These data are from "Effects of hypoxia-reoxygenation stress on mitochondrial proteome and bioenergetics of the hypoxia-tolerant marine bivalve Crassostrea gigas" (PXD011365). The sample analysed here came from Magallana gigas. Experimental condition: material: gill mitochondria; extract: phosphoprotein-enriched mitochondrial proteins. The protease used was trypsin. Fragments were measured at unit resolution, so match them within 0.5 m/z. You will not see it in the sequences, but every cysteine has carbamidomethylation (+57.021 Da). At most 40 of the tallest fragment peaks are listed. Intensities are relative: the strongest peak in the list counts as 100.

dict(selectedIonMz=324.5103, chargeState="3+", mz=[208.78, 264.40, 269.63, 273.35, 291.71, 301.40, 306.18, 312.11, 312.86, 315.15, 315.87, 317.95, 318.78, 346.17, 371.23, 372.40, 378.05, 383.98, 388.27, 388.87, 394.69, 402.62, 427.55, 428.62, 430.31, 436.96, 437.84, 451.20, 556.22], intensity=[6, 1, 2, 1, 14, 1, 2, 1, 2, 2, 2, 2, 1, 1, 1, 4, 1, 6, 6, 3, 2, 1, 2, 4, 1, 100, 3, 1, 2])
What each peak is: 208.78 = y(3) 2+ +LKR | 388.27 = y(6) 2+ +DDE | 436.96 = y(7) 2+ +P | 291.71 = y(7) 3+
Assignment: VPDDELKR (confident)
Molecular formula: C41H70N12O15 | Calculated monoisotopic mass: 970.5084 Da | Precursor mass error: +0.7 ppm | Share of listed intensity explained: 72% | Backbone bonds with an ion: 3 of 7 | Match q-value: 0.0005 | Precursor neutral mass: 970.509 Da | Order not fixed by the main ion series: D3-E5, L6-R8